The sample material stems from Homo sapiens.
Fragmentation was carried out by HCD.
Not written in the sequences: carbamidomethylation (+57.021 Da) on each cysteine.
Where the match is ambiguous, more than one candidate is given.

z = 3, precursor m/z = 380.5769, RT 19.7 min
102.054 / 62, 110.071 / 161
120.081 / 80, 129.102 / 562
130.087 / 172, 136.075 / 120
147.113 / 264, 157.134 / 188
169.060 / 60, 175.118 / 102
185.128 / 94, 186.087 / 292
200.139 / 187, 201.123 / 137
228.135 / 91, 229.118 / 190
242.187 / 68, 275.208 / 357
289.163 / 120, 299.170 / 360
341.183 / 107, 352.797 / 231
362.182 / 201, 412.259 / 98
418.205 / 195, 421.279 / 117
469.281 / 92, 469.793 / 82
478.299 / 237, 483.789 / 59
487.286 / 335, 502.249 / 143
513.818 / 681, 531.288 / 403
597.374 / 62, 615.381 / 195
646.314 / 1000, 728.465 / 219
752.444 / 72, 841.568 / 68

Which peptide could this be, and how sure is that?
1. LANILKPN[Deamidated]KK, 0.99

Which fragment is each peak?
y1-H2O at 129.102 | y1-NH3 at 130.087 | y1 at 147.113 | a2 at 157.134 | b2 at 185.128 | internal-AN at 186.087 | internal-NI-CO at 200.139 | internal-NI at 228.135 | internal-LK at 242.187 | y2 at 275.208 | b3 at 299.170 | internal-KPN[Deamidated] at 341.183 | b4 at 412.259 | y7++ at 421.279 | y8++ at 478.299 | y4 at 487.286 | y9++ at 513.818 | y5 at 615.381 | y6 at 728.465